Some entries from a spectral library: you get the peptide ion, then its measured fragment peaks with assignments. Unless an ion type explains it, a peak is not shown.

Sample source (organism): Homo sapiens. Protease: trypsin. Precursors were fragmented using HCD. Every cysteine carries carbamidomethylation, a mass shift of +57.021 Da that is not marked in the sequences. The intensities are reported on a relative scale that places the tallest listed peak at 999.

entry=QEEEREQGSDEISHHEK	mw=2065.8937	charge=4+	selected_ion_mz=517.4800
MZ	Intensity	ion
512.98	999	p-H2O++++
513.23	998	p-NH3++++
637.30	519	y5
650.25	323	b11-H2O++
102.05	310	E immonium
603.94	300	y15+++
569.76	299	y10++
241.08	252	b2-NH3
560.92	248	y14+++
640.94	217	b16+++
585.73	202	b10-H2O++
413.21	190	y3
110.07	147	H immonium
319.15	137	y5++
375.70	127	y6++
550.27	114	y4
750.39	106	y6
440.22	102	y7++
497.73	102	y8++
646.95	97	y16+++
147.11	96	y1
541.25	90	y9++
431.21	88	y7-H2O++
784.31	71	b6-NH3
101.07	70	a1
625.28	66	y11-NH3++
Est. probability: 99%